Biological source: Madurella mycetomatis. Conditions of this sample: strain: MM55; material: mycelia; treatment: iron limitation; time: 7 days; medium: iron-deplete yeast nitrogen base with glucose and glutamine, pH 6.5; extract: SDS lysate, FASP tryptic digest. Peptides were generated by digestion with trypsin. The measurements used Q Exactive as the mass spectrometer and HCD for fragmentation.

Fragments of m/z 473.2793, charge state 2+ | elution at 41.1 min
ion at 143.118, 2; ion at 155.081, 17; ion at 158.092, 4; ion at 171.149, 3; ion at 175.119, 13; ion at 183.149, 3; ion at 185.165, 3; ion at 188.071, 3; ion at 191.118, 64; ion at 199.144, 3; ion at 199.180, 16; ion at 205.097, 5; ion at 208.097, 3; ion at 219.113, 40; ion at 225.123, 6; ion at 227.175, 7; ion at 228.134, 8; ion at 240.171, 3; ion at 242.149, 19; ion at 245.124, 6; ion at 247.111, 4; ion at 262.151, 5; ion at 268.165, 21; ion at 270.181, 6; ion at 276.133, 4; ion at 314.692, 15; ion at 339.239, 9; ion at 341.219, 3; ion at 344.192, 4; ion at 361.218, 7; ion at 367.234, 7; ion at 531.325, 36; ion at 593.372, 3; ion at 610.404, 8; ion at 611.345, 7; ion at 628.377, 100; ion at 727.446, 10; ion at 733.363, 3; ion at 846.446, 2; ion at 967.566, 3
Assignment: AFVPGLVSR
Chance of being right: 99%
Runners-up: none in contention
Modified residues: none
Molecular formula: C44H72N12O11
Share of listed intensity explained: 74%
Bonds covered: 6 of 8
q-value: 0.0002
Precursor neutral mass: 944.544 Da
Peptide ends: one end was not made by the enzyme
Fragment matches: 175.119 [y1], 262.151 [y2], 361.218 [y3], 531.325 [y5], 628.377 [y6], 314.692 [y6++], 727.446 [y7], 219.113 [b2], 158.092 [y1-NH3], 245.124 [y2-NH3], 344.192 [y3-NH3], 611.345 [y6-NH3], 191.118 [a2], 155.081 [internal-PG], 268.165 [internal-PGL], 270.181 [internal-GLV], 367.234 [internal-VPGL]